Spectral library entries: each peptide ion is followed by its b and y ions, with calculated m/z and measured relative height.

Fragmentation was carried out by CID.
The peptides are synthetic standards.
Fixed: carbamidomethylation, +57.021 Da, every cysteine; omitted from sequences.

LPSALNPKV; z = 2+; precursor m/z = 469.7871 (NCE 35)
BEGIN PEAKS
[211.144, 102] (b2)
[229.142, 6] (y4(2+))
[246.181, 9] (y2)
[285.684, 4] (y5(2+))
[298.176, 15] (b3)
[321.203, 1] (y6(2+))
[343.234, 73] (y3)
[364.719, 18] (y7(2+))
[369.213, 38] (b4)
[411.248, 65] (b8(2+))
[413.245, 999] (y8(2+))
[457.277, 55] (y4)
[482.297, 38] (b5)
[570.361, 80] (y5)
[596.340, 81] (b6)
[641.398, 45] (y6)
[693.393, 15] (b7)
[728.430, 295] (y7)
[821.488, 23] (b8)
[825.483, 69] (y8)
END PEAKS

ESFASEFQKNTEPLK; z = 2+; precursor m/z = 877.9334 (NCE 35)
BEGIN PEAKS
[260.197, 24] (y2)
[357.250, 676] (y3)
[364.150, 58] (b3)
[415.243, 5] (y7(2+))
[435.187, 43] (b4)
[479.272, 3] (y8(2+))
[486.292, 149] (y4)
[522.219, 34] (b5)
[584.767, 8] (b10(2+))
[587.340, 161] (y5)
[617.327, 51] (y10(2+))
[651.262, 97] (b6)
[660.843, 198] (y11(2+))
[696.362, 314] (y12(2+))
[699.812, 8] (b12(2+))
[701.383, 439] (y6)
[748.339, 106] (b13(2+))
[769.896, 469] (y13(2+))
[798.330, 31] (b7)
[804.881, 90] (b14(2+))
[813.412, 406] (y14(2+))
[829.478, 498] (y7)
[926.389, 73] (b8)
[957.536, 374] (y8)
[1054.484, 52] (b9)
[1104.605, 754] (y9)
[1168.527, 61] (b10)
[1233.647, 298] (y10)
[1269.575, 155] (b11)
[1320.679, 554] (y11)
[1391.717, 111] (y12)
[1398.617, 999] (b12)
[1538.785, 16] (y13)
[1608.754, 86] (b14)
END PEAKS

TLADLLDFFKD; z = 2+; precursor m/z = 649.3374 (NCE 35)
BEGIN PEAKS
[215.139, 122] (b2)
[262.140, 223] (y2)
[286.176, 57] (b3)
[336.155, 11] (y5(2+))
[401.203, 98] (b4)
[409.208, 300] (y3)
[449.239, 21] (y7(2+))
[514.287, 352] (b5)
[542.271, 114] (y9(2+))
[556.277, 262] (y4)
[582.819, 999] (b10(2+))
[598.814, 135] (y10(2+))
[627.371, 949] (b6)
[671.304, 396] (y5)
[742.398, 142] (b7)
[784.388, 385] (y6)
[889.467, 180] (b8)
[897.472, 152] (y7)
[1012.499, 228] (y8)
[1036.535, 686] (b9)
[1083.536, 815] (y9)
[1164.630, 43] (b10)
[1196.620, 6] (y10)
END PEAKS

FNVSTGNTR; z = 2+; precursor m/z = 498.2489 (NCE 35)
BEGIN PEAKS
[175.119, 13] (y1)
[224.119, 1] (y4(2+))
[262.119, 674] (b2)
[276.167, 31] (y2)
[318.159, 1] (y6(2+))
[361.187, 418] (b3)
[367.693, 15] (y7(2+))
[390.210, 27] (y3)
[424.715, 19] (y8(2+))
[447.231, 232] (y4)
[448.219, 120] (b4)
[548.279, 268] (y5)
[549.267, 97] (b5)
[606.288, 11] (b6)
[635.311, 999] (y6)
[720.331, 17] (b7)
[734.379, 596] (y7)
[821.379, 6] (b8)
[848.422, 29] (y8)
END PEAKS